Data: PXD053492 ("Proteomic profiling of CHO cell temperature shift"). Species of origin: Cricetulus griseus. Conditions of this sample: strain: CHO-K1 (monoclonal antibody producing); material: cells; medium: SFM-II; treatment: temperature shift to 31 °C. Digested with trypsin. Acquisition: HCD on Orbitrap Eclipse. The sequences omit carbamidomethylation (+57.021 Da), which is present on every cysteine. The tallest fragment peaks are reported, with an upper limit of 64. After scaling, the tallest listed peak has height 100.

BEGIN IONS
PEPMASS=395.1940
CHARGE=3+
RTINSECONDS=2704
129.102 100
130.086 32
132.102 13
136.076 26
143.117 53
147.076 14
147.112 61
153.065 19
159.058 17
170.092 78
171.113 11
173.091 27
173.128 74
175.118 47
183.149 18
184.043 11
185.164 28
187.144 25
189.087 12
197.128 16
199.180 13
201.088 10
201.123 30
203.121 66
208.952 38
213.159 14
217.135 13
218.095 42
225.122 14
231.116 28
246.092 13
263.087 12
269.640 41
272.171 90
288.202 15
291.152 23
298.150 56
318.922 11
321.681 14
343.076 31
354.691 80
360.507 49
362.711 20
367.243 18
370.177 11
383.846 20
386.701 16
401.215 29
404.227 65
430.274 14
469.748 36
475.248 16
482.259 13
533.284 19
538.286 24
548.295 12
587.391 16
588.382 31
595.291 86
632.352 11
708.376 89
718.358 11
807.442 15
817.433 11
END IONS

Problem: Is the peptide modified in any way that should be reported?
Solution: Negative.

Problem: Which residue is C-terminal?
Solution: Arginine [R].

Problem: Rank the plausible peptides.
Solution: NMMVLGHEPR
Confidence in the match: very high, 99%
Lower-ranked matches: nothing close

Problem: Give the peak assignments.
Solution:
- y1, 175.12
- a2, 218.10
- b2, 246.09
- y4^2+, 269.64
- y2, 272.17
- y5^2+, 298.15
- y6^2+, 354.69
- y3, 401.22
- y7^2+, 404.23
- y8^2+, 469.75
- y5, 595.29
- y6, 708.38
- y7, 807.44

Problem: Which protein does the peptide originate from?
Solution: 26S proteasome non-ATPase regulatory subunit 14 (Psmd14, G3I179), residues 166 to 175.